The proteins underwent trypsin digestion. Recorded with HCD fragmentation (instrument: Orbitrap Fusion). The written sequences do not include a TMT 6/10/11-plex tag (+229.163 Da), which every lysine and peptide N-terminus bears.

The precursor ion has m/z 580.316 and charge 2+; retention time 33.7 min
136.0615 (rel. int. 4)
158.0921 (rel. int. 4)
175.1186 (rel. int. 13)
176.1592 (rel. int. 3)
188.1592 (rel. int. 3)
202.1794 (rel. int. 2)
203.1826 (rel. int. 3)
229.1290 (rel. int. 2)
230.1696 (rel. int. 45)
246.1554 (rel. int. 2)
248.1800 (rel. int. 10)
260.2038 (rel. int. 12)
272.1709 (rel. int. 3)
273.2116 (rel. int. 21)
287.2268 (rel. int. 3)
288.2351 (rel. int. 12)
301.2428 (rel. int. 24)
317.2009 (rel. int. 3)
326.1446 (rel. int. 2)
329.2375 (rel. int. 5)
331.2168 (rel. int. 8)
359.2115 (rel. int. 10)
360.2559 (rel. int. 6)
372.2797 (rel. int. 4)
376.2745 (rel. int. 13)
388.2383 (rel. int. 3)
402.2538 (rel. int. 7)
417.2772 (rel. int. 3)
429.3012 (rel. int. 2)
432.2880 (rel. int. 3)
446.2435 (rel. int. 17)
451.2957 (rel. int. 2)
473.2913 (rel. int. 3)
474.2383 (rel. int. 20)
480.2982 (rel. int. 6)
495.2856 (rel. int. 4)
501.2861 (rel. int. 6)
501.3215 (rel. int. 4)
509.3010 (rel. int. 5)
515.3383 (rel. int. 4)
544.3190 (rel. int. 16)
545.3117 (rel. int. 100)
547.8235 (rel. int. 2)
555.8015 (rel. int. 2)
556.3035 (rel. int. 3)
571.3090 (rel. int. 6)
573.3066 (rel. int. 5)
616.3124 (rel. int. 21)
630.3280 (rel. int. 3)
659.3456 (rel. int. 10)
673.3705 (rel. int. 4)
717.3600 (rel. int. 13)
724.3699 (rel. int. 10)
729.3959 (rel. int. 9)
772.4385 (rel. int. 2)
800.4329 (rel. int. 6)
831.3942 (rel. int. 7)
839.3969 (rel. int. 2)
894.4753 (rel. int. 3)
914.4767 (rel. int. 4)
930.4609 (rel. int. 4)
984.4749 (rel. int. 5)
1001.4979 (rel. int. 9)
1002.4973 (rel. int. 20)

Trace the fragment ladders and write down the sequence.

Precursor (2+) at m/z 580.316: neutral mass 1158.617 Da.

y series, read from the C-terminus, beginning at water plus a proton (19.018):
y1 175.1186: +156.1008 = R
y2 246.1554: +71.0368 = A
y ion 544.3190: +298.1636 = residues left unassigned
y ion 659.3456: +115.0266 = D
y ion 831.3942: +172.0486 = a gap consistent with D + G
Last y -> MH+ (whole peptide): 328.23 = V with the terminal +229.16

The b-ion series, read from the N-terminus, with a start of 1.007 (one proton):
b1 329.2375: +328.2302 = V with the terminal +229.16
b3 501.2861: +172.0486 = a gap consistent with D + G
b4 616.3124: +115.0263 = D
b5 729.3959: +113.0835 = L/I
b6 800.4329: +71.0370 = A
b7 914.4767: +114.0438 = N
MH+ less water exceeds the last b ion by 227.14, corresponding to a gap consistent with A + R, or L/I + N, or Q + V

So far the sequence reads V[gap 172.0486]DLANAR, with masses in place of the unread parts. Read L as L or I.

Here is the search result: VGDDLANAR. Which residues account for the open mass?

- GD: calculated 172.048, observed 172.0486
Its calculated mass is 1158.620 Da, and the precursor gives 1158.617.

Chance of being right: 0.99
Ions assigned: 158.0921 -> y1-NH3 | 175.1186 -> y1 | 229.1290 -> y2-NH3 | 230.1696 -> cleaved tag | 246.1554 -> y2 | 301.2428 -> a1 | 329.2375 -> b1 | 473.2913 -> a3 | 501.2861 -> b3 | 544.3190 -> y5 | 571.3090 -> precursor-H2O++ | 616.3124 -> b4 | 659.3456 -> y6 | 729.3959 -> b5 | 772.4385 -> a6 | 800.4329 -> b6 | 831.3942 -> y8 | 914.4767 -> b7